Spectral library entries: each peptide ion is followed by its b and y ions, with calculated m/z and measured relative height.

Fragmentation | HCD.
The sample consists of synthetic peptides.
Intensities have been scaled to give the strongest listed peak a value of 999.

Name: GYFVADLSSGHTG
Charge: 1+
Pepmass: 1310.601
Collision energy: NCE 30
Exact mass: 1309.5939
Ion m/z | int | ion
--- | --- | ---
314.146 | 849 | y3
368.160 | 739 | b3
371.167 | 220 | y4
458.199 | 719 | y5
467.229 | 290 | b4
545.231 | 999 | y6
658.315 | 599 | y7
766.377 | 250 | b7
773.342 | 470 | y8
844.380 | 340 | y9
943.448 | 270 | y10
1134.521 | 470 | b11
1235.569 | 390 | b12

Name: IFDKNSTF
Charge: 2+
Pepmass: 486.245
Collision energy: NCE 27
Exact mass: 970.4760
Ion m/z | int | ion
--- | --- | ---
166.086 | 420 | y1
261.160 | 190 | b2
267.134 | 40 | y2
376.187 | 50 | b3
596.304 | 60 | y5
705.357 | 60 | b6
711.331 | 999 | y6
806.404 | 150 | b7
858.399 | 809 | y7

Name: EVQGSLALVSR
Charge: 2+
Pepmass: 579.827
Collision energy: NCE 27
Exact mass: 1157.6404
Ion m/z | int | ion
--- | --- | ---
175.119 | 90 | y1
229.118 | 110 | b2
262.151 | 200 | y2
357.177 | 50 | b3
361.219 | 230 | y3
465.772 | 160 | y9++
474.303 | 320 | y4
501.230 | 20 | b5
515.306 | 30 | y10++
545.341 | 490 | y5
658.425 | 280 | y6
745.457 | 220 | y7
802.478 | 999 | y8
930.537 | 539 | y9

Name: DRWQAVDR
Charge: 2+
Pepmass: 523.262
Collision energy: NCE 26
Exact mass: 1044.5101
Ion m/z | int | ion
--- | --- | ---
175.119 | 380 | y1
272.135 | 50 | b2
290.146 | 20 | y2
389.214 | 20 | y3
460.251 | 50 | y4
465.749 | 999 | y7++
586.273 | 30 | b4
588.310 | 50 | y5
657.310 | 30 | b5
756.379 | 80 | b6
774.389 | 130 | y6
871.406 | 370 | b7

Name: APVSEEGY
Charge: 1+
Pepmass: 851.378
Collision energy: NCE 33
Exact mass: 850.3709
Ion m/z | int | ion
--- | --- | ---
169.097 | 999 | b2
182.081 | 290 | y1
239.103 | 180 | y2
268.166 | 609 | b3
355.198 | 470 | b4
368.145 | 270 | y3
484.240 | 330 | b5
584.220 | 180 | y5
613.283 | 440 | b6
670.304 | 190 | b7
780.341 | 270 | y7

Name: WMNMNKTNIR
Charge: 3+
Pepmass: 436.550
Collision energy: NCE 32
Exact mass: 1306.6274
Ion m/z | int | ion
--- | --- | ---
175.119 | 326 | y1
288.203 | 123 | y2
316.198 | 56 | y5++
318.127 | 56 | b2
373.219 | 112 | y6++
402.246 | 382 | y3
432.170 | 34 | b3
438.740 | 191 | y7++
495.761 | 326 | y8++
503.294 | 999 | y4
561.281 | 314 | y9++
563.211 | 11 | b4
631.389 | 370 | y5
745.432 | 573 | y6
876.472 | 191 | y7
990.515 | 79 | y8

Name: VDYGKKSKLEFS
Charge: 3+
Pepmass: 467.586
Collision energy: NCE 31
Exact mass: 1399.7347
Ion m/z | int | ion
--- | --- | ---
106.050 | 150 | y1
215.103 | 170 | b2
253.118 | 160 | y2
382.161 | 20 | y3
419.737 | 10 | y7++
483.785 | 30 | y8++
512.295 | 150 | y9++
574.819 | 80 | b10++
593.827 | 549 | y10++
623.340 | 20 | y5
648.353 | 120 | b11++
651.340 | 999 | y11++
710.372 | 60 | y6
838.467 | 90 | y7
1023.583 | 30 | y9

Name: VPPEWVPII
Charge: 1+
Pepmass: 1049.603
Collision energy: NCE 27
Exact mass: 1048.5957
Ion m/z | int | ion
--- | --- | ---
197.128 | 40 | b2
342.239 | 90 | y3
423.224 | 50 | b4
441.307 | 30 | y4
609.303 | 410 | b5
708.372 | 999 | b6
853.482 | 20 | y7
918.508 | 40 | b8
950.535 | 120 | y8

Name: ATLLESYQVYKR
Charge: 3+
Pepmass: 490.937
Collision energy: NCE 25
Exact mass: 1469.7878
Ion m/z | int | ion
--- | --- | ---
173.092 | 180 | b2
175.119 | 30 | y1
286.176 | 30 | b3
303.214 | 20 | y2
399.260 | 20 | b4
428.737 | 40 | y6++
466.277 | 70 | y3
472.253 | 200 | y7++
536.775 | 689 | y8++
565.346 | 60 | y4
593.317 | 999 | y9++
649.859 | 919 | y10++
693.404 | 70 | y5
700.383 | 110 | y11++
856.468 | 40 | y6
943.500 | 100 | y7
1072.542 | 80 | y8

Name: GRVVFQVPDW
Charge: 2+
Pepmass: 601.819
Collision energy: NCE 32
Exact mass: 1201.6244
Ion m/z | int | ion
--- | --- | ---
205.097 | 190 | y1
214.130 | 10 | b2
280.171 | 20 | b5++
320.124 | 290 | y2
344.200 | 40 | b6++
412.267 | 70 | b4
417.177 | 919 | y3
516.245 | 70 | y4
559.335 | 80 | b5
687.394 | 539 | b6
786.462 | 999 | b7
998.542 | 230 | b9

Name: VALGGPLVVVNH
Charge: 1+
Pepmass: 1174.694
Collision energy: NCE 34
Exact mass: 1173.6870
Ion m/z | int | ion
--- | --- | ---
156.077 | 529 | y1
171.113 | 80 | b2
270.120 | 639 | y2
284.197 | 30 | b3
341.218 | 40 | b4
369.188 | 420 | y3
398.240 | 220 | b5
468.257 | 559 | y4
495.293 | 529 | b6
567.325 | 180 | y5
608.377 | 999 | b7
680.409 | 30 | y6
707.445 | 809 | b8
777.462 | 130 | y7
806.513 | 330 | b9
834.483 | 70 | y8
891.505 | 110 | y9
905.582 | 60 | b10
1004.589 | 50 | y10